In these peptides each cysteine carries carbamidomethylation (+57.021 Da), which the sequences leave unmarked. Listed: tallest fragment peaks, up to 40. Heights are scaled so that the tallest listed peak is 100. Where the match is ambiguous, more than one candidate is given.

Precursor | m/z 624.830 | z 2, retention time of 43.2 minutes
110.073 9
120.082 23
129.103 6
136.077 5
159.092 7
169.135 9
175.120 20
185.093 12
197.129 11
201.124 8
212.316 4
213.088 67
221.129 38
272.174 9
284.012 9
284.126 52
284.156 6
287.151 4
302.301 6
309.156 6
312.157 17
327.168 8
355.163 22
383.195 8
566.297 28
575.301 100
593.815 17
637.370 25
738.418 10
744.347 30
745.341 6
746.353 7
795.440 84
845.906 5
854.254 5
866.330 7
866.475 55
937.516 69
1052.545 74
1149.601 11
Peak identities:
136.08 imm(Y)
169.14 a2
175.12 y1
185.09 PD-CO internal
197.13 b2
201.12 SL internal
213.09 PD internal
284.13 PDA internal
312.16 b3
355.16 PDAA internal
383.20 b4
566.30 y11-H2O 2+
575.30 y11 2+
637.37 y5
738.42 y6
795.44 y7
866.48 y8
937.52 y9
1052.55 y10
1149.60 y11
Peptide matches:
1) VPDAAGTSLYVR (prob. 0.90)
PTMs: none; Elemental formula: C55H89N15O18; Theoretical neutral mass: 1247.6510 Da; Intensity explained: 76%; From protein: Branched-chain-amino-acid aminotransferase, mitochondrial (BCAT2, O15382); Residues: 159-170; Protein's organism: Homo sapiens; Observed mass: 1247.645 Da; Order not fixed by the main ion series: S8-V11

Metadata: The sample was prepared from Homo sapiens. The experiment used HCD for fragmentation.